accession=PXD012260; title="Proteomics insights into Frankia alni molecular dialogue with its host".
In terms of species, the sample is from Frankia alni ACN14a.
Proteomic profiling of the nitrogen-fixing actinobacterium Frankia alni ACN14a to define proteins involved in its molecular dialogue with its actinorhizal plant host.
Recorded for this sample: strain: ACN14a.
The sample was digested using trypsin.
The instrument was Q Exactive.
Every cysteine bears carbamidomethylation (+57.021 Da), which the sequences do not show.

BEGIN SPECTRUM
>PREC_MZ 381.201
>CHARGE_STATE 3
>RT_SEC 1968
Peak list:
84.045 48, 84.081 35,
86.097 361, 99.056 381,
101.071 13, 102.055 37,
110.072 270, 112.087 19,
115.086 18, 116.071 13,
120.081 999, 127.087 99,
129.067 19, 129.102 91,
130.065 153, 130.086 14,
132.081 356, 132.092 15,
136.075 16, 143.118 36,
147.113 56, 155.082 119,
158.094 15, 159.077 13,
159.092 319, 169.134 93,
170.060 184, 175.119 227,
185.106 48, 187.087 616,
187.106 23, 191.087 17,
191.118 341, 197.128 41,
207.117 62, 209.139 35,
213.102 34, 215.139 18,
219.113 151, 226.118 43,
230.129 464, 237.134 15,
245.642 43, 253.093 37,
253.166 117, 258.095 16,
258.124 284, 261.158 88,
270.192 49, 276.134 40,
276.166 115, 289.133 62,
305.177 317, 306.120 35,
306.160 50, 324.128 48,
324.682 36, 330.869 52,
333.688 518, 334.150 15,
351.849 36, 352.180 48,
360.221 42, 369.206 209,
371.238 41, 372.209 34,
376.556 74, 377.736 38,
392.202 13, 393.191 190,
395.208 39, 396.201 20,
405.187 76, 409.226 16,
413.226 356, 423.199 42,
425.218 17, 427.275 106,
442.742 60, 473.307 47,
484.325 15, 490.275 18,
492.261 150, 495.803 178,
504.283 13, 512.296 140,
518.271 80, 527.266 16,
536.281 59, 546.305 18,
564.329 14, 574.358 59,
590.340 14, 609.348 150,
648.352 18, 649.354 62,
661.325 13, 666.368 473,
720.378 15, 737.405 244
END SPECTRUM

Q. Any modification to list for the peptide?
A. Negative.

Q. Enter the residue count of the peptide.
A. It has 10 residues.

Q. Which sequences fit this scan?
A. AWFAGPVHTR 99%

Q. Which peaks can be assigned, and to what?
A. y1 175.119 | y2 276.166 | y3 413.226 | y3++ 207.117 | y4 512.296 | y5 609.348 | y5++ 305.177 | y6 666.368 | y6++ 333.688 | y7 737.405 | y7++ 369.206 | y8++ 442.742 | b2 258.124 | y1-NH3 158.094 | y3-NH3 396.201 | y6-H2O 648.352 | y6-H2O++ 324.682 | y7-NH3 720.378 | y9-NH3++ 527.266 | a2 230.129 | int. AG-CO 101.071 | int. GP-CO 127.087 | int. AG 129.067 | int. GP 155.082 | int. PV-CO 169.134 | int. FA-CO 191.118 | int. PV 197.128 | int. VH-CO 209.139 | int. FA 219.113 | int. AGP 226.118 | int. VH 237.134 | int. FAG 276.134 | H immonium 110.072 | R-NH3 immonium 112.087 | F immonium 120.081 | W immonium 159.092

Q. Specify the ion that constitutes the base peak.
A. m/z 120.081 = F immonium; the immonium ion of phenylalanine.